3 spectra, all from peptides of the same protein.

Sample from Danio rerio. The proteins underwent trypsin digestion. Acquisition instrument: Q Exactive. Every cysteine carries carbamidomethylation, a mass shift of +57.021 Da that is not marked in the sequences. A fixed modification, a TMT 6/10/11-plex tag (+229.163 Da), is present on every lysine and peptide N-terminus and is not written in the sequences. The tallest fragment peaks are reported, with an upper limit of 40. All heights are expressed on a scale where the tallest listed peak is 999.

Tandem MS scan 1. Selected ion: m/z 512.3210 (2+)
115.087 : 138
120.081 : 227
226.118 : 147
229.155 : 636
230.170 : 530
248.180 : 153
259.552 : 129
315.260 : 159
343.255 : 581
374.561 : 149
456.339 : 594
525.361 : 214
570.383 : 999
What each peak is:
229.155: y2
343.255: b1
456.339: b2
570.383: b3
315.260: a1
226.118: internal PQ
230.170: tag ion
Assignment: ILNPQPL
Posterior probability: 90%

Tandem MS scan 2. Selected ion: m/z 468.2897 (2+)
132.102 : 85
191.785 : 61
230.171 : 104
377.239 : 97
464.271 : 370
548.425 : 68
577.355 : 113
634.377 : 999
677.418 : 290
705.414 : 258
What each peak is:
132.102: y1
377.239: b1
464.271: b2
577.355: b3
634.377: b4
705.414: b5
677.418: a5
230.171: tag ion
Assignment: FSLGAVL
Posterior probability: 99%

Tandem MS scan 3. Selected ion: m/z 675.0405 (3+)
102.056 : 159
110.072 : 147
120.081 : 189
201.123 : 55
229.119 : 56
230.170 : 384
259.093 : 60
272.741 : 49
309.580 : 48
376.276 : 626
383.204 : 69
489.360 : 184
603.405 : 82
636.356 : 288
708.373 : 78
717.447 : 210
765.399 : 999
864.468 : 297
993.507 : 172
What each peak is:
376.276: y1
489.360: y2
603.405: y3
717.447: y4
636.356: b4
765.399: b5
864.468: b6
993.507: b7
201.123: internal EV-CO
229.119: internal EV
259.093: internal EE
102.056: immonium E
120.081: immonium F
230.170: tag ion
Assignment: TSFAEVEEAINNIK
Posterior probability: 99%

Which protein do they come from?
Collagen alpha-6(VI) chain isoform X1 (LOC100535278, A0AC58H351).